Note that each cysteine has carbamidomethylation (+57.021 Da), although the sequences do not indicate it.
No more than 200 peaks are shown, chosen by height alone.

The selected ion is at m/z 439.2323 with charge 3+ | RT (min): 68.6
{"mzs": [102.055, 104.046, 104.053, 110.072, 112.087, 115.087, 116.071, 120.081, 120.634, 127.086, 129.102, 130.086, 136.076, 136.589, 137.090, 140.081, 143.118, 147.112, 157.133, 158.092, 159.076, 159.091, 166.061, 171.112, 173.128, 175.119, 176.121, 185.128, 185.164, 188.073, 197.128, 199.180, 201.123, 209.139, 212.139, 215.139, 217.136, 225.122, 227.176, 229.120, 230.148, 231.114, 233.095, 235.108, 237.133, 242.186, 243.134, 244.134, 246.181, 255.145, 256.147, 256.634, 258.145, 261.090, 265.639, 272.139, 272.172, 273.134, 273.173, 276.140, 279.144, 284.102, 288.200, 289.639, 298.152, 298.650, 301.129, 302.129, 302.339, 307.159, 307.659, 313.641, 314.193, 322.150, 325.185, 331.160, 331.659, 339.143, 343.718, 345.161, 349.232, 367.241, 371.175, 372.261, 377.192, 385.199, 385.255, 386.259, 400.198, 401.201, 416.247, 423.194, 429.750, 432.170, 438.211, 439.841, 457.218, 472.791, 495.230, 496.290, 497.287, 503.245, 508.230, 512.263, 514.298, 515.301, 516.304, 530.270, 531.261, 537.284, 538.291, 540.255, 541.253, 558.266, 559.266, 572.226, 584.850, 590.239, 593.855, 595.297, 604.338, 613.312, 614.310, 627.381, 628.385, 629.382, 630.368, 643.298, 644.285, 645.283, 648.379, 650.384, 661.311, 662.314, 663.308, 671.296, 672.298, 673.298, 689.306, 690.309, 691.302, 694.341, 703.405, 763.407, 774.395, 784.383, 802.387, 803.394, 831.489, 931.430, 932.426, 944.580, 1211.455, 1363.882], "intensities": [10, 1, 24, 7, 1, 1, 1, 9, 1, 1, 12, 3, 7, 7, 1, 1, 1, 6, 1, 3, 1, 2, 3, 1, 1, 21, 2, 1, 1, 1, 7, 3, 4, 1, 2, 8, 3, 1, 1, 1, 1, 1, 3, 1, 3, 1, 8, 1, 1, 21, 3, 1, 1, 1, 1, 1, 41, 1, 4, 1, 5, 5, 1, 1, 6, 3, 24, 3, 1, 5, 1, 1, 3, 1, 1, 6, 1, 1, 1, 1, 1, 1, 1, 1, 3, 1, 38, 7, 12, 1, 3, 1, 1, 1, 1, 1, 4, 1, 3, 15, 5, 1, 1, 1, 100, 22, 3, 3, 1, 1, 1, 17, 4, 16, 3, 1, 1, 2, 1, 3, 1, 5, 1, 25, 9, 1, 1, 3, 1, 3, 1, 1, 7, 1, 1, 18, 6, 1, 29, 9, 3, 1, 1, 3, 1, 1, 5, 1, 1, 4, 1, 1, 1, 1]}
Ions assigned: 514.298 y4, 272.172 y2, 385.255 y3, 689.306 b6, 627.381 y5, 104.053 M immonium, 301.129 b2, 515.301 y4 13C, 175.119 y1, 255.145 y2-NH3, 671.296 b6-H2O, 540.255 b5-H2O, 558.266 b5, 496.290 y4-H2O, 400.198 b3, 102.055 E immonium, 690.309 b6 13C, 628.385 y5 13C, 243.134 internal IE, 215.139 internal IE-CO, 110.072 H immonium, 136.076 Y immonium, 661.311 a6, 386.259 y3 13C, 136.589 y2^2+, 672.298 b6-H2O 13C, 802.387 b7, 931.430 b8, 273.173 y2 13C, 457.218 b4, 516.304 y4 13C2, 314.193 y5^2+, 158.092 y1-NH3, 237.133 internal HV, 530.270 a5, 559.266 b5 13C, 302.129 b2 13C, 256.147 y2-NH3 13C, 233.095 internal TM, 176.121 y1 13C, 774.395 a7, 112.087 R-NH3 immonium, 401.201 b3 13C, 273.134 a2, 932.426 b8 13C, 662.314 a6 13C, 225.122 internal IE-H2O, 803.394 b7 13C, 159.076 internal GT, 629.382 y5 13C2, 784.383 b7-H2O, 345.161 b6^2+, 673.298 b6-H2O 13C2, 209.139 internal HV-CO, 137.090 y2^2+ 13C, 258.145 internal VGT
Plausible peptides: {"YHVGTMIEIPR": "99%"}
Modified residues: none
Precursor mass error: -0.3 ppm
Matched intensity: 75%
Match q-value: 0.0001

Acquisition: Digestion was done with trypsin.